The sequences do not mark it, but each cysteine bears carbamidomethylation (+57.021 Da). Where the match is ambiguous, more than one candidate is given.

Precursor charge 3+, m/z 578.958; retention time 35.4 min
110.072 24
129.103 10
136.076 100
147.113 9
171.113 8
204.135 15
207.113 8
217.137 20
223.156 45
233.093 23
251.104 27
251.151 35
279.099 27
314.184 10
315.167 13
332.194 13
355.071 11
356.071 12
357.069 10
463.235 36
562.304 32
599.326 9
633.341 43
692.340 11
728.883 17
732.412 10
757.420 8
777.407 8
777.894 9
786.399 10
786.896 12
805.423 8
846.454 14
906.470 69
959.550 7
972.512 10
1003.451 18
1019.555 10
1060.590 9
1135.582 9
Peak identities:
- y1, 147.113
- y2, 204.135
- y3, 332.194
- y4, 463.235
- y5, 562.304
- y6, 633.341
- y7, 732.412
- y8, 846.454
- y10, 1060.590
- y11^2, 599.326
- y14^2, 728.883
- y15^2, 786.399
- b2, 279.099
- b9, 1003.451
- y1-H2O, 129.103
- y3-H2O, 314.184
- y3-NH3, 315.167
- a2, 251.104
- int. VA, 171.113
- imm H, 110.072
- imm Y, 136.076
- y15^2 iso1, 786.896
Leading candidate: YDTASHTLNVAVMQGK [almost certain]
Monoisotopic mass: 1733.8407 Da; Protein match: Synaptotagmin-12 (SYT12, Q8IV01); Protein's organism: Homo sapiens

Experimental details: Sample species: Homo sapiens. Spectra were acquired by HCD fragmentation.